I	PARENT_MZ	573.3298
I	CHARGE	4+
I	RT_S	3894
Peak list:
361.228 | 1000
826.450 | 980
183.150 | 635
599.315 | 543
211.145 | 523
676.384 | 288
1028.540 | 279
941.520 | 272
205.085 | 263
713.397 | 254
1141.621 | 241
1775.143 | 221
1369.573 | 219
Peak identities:
- 183.15: internal-IP-CO
- 211.15: internal-IP
- 599.32: b7
- 676.38: y12++
- 713.40: y6
- 826.45: b9
- 941.52: y8
- 1028.54: y9
- 1141.62: y10
Proposed sequence: KEGGLGGINIPLLSDLTHQISK, probable
Calculated mass: 2289.2692 Da; Error: +9.1 ppm; Backbone bonds with an ion: 7 of 21; Measured neutral mass: 2289.290 Da; Order taken from the database: K1-G7, I8-N9, P11-L12, D15-L16, T17-K22

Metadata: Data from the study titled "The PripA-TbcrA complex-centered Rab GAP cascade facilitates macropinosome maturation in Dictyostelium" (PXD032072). The biological source of the sample is Dictyostelium discoideum. Enzymatic digestion was performed using trypsin. Peptides were fragmented with HCD and the spectra were recorded on Q Exactive.